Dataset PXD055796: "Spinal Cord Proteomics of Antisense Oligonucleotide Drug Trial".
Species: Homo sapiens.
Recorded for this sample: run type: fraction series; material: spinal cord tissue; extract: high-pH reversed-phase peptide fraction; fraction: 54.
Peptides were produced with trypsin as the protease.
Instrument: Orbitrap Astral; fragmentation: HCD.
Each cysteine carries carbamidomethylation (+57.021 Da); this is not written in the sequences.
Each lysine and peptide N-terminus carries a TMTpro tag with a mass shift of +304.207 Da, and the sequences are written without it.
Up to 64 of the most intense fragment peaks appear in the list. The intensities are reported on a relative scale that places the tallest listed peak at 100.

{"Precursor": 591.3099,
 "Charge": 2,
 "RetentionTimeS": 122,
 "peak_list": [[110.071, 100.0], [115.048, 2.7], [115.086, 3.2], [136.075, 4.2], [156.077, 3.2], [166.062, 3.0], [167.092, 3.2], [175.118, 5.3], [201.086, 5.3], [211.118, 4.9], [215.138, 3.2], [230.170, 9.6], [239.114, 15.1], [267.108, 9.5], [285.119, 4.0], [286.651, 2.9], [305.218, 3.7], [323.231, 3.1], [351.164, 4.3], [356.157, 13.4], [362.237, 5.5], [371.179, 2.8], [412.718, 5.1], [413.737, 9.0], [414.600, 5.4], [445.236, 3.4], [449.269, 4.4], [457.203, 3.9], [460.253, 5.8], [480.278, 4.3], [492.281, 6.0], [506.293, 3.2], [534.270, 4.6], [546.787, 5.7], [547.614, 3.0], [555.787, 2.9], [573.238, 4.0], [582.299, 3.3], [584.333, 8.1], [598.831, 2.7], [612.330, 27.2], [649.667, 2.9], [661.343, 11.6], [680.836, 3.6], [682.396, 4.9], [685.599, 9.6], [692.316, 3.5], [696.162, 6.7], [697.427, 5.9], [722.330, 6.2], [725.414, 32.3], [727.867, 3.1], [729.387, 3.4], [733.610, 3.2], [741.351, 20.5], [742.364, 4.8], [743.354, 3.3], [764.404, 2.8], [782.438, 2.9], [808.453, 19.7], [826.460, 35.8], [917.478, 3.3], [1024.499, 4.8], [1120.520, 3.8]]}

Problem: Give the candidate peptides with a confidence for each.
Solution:
1. GSYLTHEA (0.99)

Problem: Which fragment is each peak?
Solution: y3 +HEA = 356.16, y4 +T = 457.20, b1 +G = 362.24, b2 +S = 449.27, b3 +Y = 612.33, b4 +L = 725.41, b5 +T = 826.46, b7^2 +HE = 546.79, y2-H2O = 201.09, b5-H2O = 808.45, a3 = 584.33, parent-H2O^2 = 582.30, TH-CO internal = 211.12, LT internal = 215.14, TH internal = 239.11, HE internal = 267.11, imm. H = 110.07, imm. Y = 136.08